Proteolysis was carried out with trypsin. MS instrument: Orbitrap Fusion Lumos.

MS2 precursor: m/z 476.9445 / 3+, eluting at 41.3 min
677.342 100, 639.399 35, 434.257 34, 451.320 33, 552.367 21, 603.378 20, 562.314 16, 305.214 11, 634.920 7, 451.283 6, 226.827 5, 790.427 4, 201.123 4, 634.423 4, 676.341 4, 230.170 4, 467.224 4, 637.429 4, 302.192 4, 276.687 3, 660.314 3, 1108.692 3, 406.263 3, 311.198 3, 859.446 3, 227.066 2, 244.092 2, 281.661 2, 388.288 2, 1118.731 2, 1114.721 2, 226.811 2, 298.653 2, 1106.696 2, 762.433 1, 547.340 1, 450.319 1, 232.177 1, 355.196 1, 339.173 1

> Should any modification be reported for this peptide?
Yes. To be listed: a TMTpro tag on the N-terminus and a TMTpro tag on K7.

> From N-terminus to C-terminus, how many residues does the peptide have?
7 amino acid residues.

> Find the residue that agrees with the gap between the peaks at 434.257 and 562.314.
Measured gap 128.057 versus residue mass 128.059: a match to glutamine (Q).

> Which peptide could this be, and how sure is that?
{"(tmtpro)-EQDISTK(tmtpro)": 0.99}

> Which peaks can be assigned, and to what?
677.342 b3+; 639.399 y3+; 434.257 b1+; 451.320 y1+; 552.367 y2+; 562.314 b2+; 305.214 whole tag; 790.427 b4+; 201.123 internal IS; 276.687 y2++; 660.314 b3-NH3+; 406.263 a1+; 311.198 y3-H2O++; 859.446 b5-H2O+; 244.092 internal QD; 762.433 a4+

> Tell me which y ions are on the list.
y1, y2 and y3.

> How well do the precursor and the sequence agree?
From the calculated m/z, 476.9445, an error of 0.0 ppm follows.

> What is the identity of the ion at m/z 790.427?
Identity of m/z 790.427: b4+ - the first 4 residues (EQDI), charge 1+.

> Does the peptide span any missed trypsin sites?
Zero.